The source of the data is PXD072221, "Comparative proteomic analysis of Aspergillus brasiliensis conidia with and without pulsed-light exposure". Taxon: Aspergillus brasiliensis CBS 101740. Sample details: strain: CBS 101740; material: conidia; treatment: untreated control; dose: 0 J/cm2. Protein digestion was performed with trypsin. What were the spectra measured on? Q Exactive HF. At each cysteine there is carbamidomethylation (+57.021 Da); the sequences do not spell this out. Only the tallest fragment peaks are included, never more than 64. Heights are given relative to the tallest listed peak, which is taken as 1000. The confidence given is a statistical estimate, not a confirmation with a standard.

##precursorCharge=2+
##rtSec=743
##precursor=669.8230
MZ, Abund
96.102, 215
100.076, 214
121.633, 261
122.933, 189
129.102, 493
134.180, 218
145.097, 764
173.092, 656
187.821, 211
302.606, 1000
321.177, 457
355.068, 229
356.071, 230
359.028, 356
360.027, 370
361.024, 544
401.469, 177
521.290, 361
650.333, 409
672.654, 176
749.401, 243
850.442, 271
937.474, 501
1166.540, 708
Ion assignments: 321.177 y3 +SSK, 521.290 y5 +TV, 650.333 y6 +E, 749.401 y7 +V, 850.442 y8 +T, 937.474 y9 +S, 1166.540 y12 +GGD, 173.092 b2 +AT, 129.102 y1-H2O, 145.097 a2
Assignment: ATGGDSTVETVSSK, probability 0.99
Molecular formula: C53H91N15O25
Share of listed intensity explained: 53%
Bonds covered: 7 of 13
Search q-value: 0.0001
From protein: Coatomer subunit beta (ASPBRDRAFT_174744, A0A1L9UQ15)
Residues: 707-720
Neutral mass: 1337.631 Da